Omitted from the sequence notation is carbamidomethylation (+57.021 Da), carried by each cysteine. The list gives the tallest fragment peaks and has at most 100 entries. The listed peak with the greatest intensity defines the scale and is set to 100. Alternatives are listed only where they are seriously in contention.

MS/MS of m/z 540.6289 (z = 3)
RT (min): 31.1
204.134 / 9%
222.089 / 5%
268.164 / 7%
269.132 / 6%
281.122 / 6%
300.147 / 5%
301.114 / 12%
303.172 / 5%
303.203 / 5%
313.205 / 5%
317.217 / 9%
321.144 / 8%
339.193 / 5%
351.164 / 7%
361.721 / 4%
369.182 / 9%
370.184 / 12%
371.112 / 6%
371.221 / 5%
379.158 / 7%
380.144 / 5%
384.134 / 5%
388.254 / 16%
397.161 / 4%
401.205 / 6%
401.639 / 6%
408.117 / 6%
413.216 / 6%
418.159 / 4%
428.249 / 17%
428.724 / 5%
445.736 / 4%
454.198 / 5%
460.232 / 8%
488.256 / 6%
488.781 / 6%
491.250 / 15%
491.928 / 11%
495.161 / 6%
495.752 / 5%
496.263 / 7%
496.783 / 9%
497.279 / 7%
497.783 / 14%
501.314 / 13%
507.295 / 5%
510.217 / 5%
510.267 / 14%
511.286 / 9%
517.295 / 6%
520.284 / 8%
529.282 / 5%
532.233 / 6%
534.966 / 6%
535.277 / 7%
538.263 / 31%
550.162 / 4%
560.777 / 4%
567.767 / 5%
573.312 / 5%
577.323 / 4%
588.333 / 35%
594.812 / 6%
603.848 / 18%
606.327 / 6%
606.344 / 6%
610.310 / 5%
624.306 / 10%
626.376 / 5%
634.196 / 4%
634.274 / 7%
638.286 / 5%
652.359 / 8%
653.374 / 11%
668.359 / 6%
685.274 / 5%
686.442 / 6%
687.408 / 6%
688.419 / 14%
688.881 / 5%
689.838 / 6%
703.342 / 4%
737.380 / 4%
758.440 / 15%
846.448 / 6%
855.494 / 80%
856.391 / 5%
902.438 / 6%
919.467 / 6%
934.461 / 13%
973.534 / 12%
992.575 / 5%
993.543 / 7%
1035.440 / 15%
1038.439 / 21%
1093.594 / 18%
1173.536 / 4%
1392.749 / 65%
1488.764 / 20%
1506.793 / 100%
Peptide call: LNGELTHPAVAEALGK, confident, 99%
Molecular formula: C71H118N20O23
Theoretical neutral mass: 1618.8679 Da
Backbone bonds with an ion: 15 of 15
Protein: Alanine dehydrogenase (CCNA_03689, A0A0H3CC84)
Residues: 345-360
Precursor neutral mass: 1618.865 Da
Order not fixed by the main ion series: none
Peak identities: 1506.793 = y15, 855.494 = y9, 1392.749 = y14, 588.333 = y6, 1488.764 = y15-H2O, 1093.594 = y11, 603.848 = y12++, 428.249 = y9++, 388.254 = y4, 758.440 = y8, 301.114 = internal-NGE, 496.783 = y10++, 204.134 = y2, 317.217 = y3, 268.164 = internal-PAV, 401.205 = internal-GELT, 668.359 = y13++, 517.295 = y5, 687.408 = y7, 610.310 = b6-H2O, 737.380 = b15++

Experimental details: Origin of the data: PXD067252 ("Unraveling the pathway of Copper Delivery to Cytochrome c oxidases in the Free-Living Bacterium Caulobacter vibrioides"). Source organism: Caulobacter vibrioides NA1000. Digestion of the proteins employed trypsin. The spectra were recorded on timsTOF Pro.